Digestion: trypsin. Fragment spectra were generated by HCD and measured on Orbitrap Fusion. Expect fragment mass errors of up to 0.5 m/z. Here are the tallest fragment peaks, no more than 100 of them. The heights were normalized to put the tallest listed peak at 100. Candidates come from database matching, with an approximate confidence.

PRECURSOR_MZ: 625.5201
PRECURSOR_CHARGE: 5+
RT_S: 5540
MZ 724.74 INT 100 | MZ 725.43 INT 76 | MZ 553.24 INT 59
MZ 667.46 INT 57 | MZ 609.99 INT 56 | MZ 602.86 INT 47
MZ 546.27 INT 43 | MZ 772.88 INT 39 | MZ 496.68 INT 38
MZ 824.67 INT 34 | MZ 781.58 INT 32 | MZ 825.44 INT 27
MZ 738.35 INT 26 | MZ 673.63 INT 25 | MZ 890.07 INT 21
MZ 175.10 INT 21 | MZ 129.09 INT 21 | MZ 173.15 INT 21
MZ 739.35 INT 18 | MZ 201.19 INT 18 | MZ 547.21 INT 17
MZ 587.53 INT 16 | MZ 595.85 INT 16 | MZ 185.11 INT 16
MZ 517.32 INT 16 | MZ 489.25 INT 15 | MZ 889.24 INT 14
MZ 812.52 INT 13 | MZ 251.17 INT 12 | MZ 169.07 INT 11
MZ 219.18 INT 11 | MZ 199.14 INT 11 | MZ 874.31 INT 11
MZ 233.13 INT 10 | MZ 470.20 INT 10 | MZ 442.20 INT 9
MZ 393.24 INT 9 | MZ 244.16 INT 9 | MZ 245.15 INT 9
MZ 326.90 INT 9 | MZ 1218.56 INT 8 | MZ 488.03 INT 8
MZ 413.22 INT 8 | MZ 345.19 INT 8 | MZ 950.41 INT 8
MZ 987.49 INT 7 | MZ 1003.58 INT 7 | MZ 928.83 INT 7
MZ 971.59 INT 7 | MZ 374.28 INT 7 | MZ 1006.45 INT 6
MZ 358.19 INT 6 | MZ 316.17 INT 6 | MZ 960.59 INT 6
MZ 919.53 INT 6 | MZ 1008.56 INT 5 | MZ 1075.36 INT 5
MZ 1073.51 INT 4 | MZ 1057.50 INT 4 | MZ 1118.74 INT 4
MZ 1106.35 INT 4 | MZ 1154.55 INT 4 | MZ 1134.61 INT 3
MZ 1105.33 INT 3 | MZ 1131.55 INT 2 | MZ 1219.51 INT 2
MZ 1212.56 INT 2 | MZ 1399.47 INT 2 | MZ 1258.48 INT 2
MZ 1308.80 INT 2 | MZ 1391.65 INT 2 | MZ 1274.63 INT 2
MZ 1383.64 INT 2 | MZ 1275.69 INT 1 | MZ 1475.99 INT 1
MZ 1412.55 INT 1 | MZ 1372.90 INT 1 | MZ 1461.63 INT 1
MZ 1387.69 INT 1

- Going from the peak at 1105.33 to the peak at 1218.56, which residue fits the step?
  Gap: 113.23 | Match: leucine or isoleucine (L/I) | Residue mass: 113.08

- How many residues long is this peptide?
  It has 27 residues.

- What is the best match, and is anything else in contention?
  M(+15.99)ANHPRPGDIIQESLDELNVSLREFAR [0.99]

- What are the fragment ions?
  175.10 y1, 393.24 y3, 489.25 y8^2+, 546.27 y9^2+, 602.86 y10^2+, 667.46 y11^2+, 724.74 y12^2+, 781.58 y13^2+, 824.67 y14^2+, 889.24 y15^2+, 219.18 b2, 470.20 b4, 496.68 b9^2+, 1105.33 b10, 553.24 b10^2+, 1218.56 b11, 609.99 b11^2+, 738.35 b13^2+, 1073.51 y9-18, 1057.50 y18-18^2+, 201.19 b2-18, 316.17 b3-17, 442.20 a4, 1219.51 b11 isotope